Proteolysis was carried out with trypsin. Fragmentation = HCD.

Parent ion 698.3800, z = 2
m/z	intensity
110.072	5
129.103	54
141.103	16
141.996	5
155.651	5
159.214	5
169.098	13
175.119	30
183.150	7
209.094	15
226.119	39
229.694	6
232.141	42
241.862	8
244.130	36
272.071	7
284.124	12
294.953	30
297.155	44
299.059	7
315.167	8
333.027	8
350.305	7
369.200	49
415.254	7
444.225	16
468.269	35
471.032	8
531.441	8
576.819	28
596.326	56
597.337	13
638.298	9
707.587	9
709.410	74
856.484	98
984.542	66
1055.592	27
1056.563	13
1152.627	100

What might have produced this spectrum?
* KDPAQFLQVHGR (prob. 0.99)

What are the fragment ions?
175.119 y1, 232.141 y2, 369.200 y3, 468.269 y4, 596.326 y5, 709.410 y6, 856.484 y7, 984.542 y8, 1152.627 y10, 576.819 y10^2, 244.130 b2, 226.119 b2-H2O, 141.103 int PA-CO, 169.098 int PA, 284.124 int DPA, 297.155 int PAQ, 444.225 int PAQF, 110.072 imm(H)

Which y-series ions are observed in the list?
y1, y2, y3, y4, y5, y6, y7, y8 and y10.

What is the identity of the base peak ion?
The identity of the m/z 1152.627 peak is y10: the last 10 residues (PAQFLQVHGR), charge 1+.

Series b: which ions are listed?
b2.